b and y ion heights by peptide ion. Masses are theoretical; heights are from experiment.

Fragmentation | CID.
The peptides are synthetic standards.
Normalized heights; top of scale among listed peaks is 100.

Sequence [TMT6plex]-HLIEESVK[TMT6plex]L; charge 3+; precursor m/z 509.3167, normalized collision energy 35
361.724 16 b4(2+)
426.245 42 b5(2+)
467.276 11 y6(2+)
469.761 58 b6(2+)
480.313 5 b2
489.360 100 y2
519.295 5 b7(2+)
588.428 53 y3
593.397 21 b3
675.460 26 y4
697.924 5 b8(2+)
722.440 5 b4

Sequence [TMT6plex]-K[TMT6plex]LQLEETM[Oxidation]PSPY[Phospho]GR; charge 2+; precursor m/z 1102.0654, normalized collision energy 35
572.223 2 y4
587.428 2 b1
700.512 1 b2
756.308 5 y6
828.571 2 b3
941.655 2 b4
1004.391 2 y8
1070.697 100 b5
1199.740 3 b6
1300.788 2 b7
1447.823 4 b8
1616.703 1 y13
1631.908 1 b10

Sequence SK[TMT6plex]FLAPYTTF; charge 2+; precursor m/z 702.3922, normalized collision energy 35
267.134 3 y2
368.182 3 y3
437.273 1 b6(2+)
445.297 7 b2
518.805 2 b7(2+)
531.245 1 y4
569.329 14 b8(2+)
592.366 12 b3
619.853 29 b9(2+)
628.298 80 y5
658.876 1 y9(2+)
776.487 100 b5
812.419 2 y7
959.487 3 y8
1036.603 8 b7
1137.651 6 b8

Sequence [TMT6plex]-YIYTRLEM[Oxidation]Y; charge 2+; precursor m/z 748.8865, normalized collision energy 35
329.117 7 y2
393.234 37 b1
463.768 24 b5(2+)
506.318 32 b2
520.311 11 b6(2+)
571.243 22 y4
584.832 100 b7(2+)
658.350 46 b8(2+)
669.381 21 b3
727.344 16 y5
770.429 8 b4
828.392 8 y6
926.530 5 b5
991.455 28 y7
1039.614 4 b6
1104.539 30 y8
1168.656 8 b7

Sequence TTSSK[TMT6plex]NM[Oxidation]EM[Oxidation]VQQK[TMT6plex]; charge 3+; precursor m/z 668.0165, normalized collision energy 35
316.700 5 y3(2+)
366.234 2 y4(2+)
376.276 40 y1
377.167 8 b4
439.752 8 y5(2+)
498.255 4 b7(2+)
504.334 61 y2
562.776 5 b8(2+)
577.791 9 y7(2+)
632.393 79 y3
634.812 34 y8(2+)
636.294 100 b9(2+)
685.828 20 b10(2+)
731.461 44 y4
734.425 10 b5
749.858 15 b11(2+)
813.441 19 y9(2+)
848.468 9 b6
856.957 6 y10(2+)
878.497 11 y5
900.473 9 y11(2+)
995.503 4 b7
1007.539 5 y6
1124.546 5 b8
1370.649 1 b10

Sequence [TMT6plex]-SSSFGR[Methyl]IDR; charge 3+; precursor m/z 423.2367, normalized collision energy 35
175.119 29 y1
287.177 2 y4(2+)
290.146 4 y2
315.688 3 y5(2+)
317.202 3 b1
389.222 7 y6(2+)
403.230 41 y3
404.234 24 b2
433.240 8 b6(2+)
476.254 6 y8(2+)
489.782 4 b7(2+)
491.266 21 b3
547.296 100 b8(2+)
638.335 4 b4
695.356 5 b5